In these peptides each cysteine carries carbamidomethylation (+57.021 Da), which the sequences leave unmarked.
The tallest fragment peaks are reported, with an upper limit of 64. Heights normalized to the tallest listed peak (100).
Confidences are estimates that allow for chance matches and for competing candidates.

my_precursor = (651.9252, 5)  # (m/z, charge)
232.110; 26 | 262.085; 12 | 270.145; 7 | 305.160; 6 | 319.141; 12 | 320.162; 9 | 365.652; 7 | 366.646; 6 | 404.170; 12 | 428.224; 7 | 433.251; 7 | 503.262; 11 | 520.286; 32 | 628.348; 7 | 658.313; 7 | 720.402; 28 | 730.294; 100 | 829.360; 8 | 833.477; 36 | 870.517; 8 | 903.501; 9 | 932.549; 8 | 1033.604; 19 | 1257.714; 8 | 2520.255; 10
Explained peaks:
b6	730.294
y7	833.477
y4	520.286
y6	720.402
y9	1033.604
int(TC)	262.085
b3	404.170
y4-NH3	503.262
y8	932.549
b7	829.360
b6^2	365.652
y2-NH3	305.160
Putative IDs:
#1 SCRPNDVTCVFDPVHTISHTVISLPTFR [0.90]
Chemical formula: C142H223N41O43S2 | Calculated monoisotopic mass: 3254.5965 Da | Error: -2.1 ppm | Backbone bonds with an ion: 8 of 27 | Source protein: Fibulin-1 (FBLN1, P23142) | Organism: Homo sapiens | Measured neutral mass: 3254.590 Da

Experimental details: Sampled organism(s): Homo sapiens. Cryo-milled skin was extracted step-wise into a cellular fraction (NaCl/CHAPS), a soluble ECM fraction (chaotrope) and an insoluble ECM fraction (CNBr digest). Each fraction was digested by FASP with trypsin and analysed by nanoLC C18 120-min gradient on an LTQ Orbitrap Velos with top-20 CID. Recorded for this sample: material: skin, forearm (sun-exposed). Enzymatic digestion was performed using trypsin. What were the spectra measured on? LTQ Orbitrap Velos.